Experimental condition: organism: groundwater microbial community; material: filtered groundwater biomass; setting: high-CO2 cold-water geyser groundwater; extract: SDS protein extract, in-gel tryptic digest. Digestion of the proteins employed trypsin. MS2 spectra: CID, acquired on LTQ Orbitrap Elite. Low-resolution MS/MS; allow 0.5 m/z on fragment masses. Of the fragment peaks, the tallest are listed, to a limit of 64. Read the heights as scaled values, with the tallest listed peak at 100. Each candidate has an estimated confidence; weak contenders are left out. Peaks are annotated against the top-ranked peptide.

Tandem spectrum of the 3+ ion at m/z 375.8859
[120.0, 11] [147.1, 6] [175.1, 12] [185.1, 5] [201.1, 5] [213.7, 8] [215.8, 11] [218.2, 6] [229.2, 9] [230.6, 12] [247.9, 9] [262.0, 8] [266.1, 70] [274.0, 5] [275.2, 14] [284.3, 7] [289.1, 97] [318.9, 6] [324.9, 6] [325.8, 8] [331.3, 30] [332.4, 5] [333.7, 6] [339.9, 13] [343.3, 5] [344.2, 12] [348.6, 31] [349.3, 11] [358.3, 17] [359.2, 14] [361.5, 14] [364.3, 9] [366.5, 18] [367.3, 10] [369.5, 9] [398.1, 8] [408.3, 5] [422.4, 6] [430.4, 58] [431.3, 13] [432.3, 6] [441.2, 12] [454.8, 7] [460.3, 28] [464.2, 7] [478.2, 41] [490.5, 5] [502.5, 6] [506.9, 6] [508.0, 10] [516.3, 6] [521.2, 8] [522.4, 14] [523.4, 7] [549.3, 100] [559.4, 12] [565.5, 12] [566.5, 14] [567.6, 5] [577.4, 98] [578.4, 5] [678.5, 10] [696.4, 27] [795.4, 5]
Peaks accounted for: 120.0 -> immonium F; 147.1 -> y1; 215.8 -> y4(2+); 218.2 -> y2; 275.2 -> b5(2+); 289.1 -> y5(2+); 324.9 -> y6(2+); 331.3 -> y3; 339.9 -> b6-18(2+); 348.6 -> b6(2+); 430.4 -> y4; 431.3 -> y4+i; 454.8 -> b8(2+); 460.3 -> b4-18; 478.2 -> b4; 490.5 -> b9(2+); 549.3 -> b5; 577.4 -> y5; 578.4 -> y5+i; 696.4 -> b6; 795.4 -> b7
Possible sequences:
#1 RGYTAFVLAK 0.99
PTMs: none
Chemical formula: C53H84N14O13
Monoisotopic mass: 1124.6342 Da
Cleavages seen: 6 of 9
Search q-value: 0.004
Order not fixed by the main ion series: R1-T4